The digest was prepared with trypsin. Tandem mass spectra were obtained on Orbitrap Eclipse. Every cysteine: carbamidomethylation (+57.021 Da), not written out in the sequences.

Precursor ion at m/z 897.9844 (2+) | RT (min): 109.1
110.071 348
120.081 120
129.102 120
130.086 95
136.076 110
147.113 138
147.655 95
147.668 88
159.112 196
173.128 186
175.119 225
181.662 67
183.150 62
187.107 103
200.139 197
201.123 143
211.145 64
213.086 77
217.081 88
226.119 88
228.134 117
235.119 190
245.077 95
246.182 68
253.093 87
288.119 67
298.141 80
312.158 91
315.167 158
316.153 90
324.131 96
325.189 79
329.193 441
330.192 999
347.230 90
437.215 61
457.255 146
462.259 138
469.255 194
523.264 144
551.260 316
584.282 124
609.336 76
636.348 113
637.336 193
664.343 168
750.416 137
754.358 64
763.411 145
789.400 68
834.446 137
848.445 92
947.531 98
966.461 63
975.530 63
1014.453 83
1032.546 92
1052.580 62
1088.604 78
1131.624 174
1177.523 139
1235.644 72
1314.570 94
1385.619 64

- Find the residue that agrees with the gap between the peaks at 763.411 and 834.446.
  Observed 71.035, residue mass 71.037, matched to alanine (A).

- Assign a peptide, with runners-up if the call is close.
  NLADHIVALSEAVDTVK
P(correct): 99%

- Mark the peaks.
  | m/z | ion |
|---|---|
| 147.113 | y(1) |
| 246.182 | y(2) |
| 347.230 | y(3) |
| 462.259 | y(4) |
| 848.445 | y(8) |
| 1032.546 | y(10) |
| 1131.624 | y(11) |
| 228.134 | b(2) |
| 551.260 | b(5) |
| 664.343 | b(6) |
| 763.411 | b(7) |
| 834.446 | b(8) |
| 947.531 | b(9) |
| 129.102 | y(1)-H2O |
| 130.086 | y(1)-NH3 |
| 200.139 | a(2) |
| 523.264 | a(5) |
| 636.348 | a(6) |
| 288.119 | internal SEA |
| 298.141 | internal VDT-H2O |
| 316.153 | internal VDT |
| 324.131 | internal ADH |
| 437.215 | internal LADH |
| 110.071 | immonium H |

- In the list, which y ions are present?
  y1, y2, y3, y4, y8, y10 and y11.

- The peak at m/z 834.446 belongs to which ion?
  The peak at m/z 834.446 is assigned to b(8), which represents the first 8 residues (NLADHIVA), charge 1+.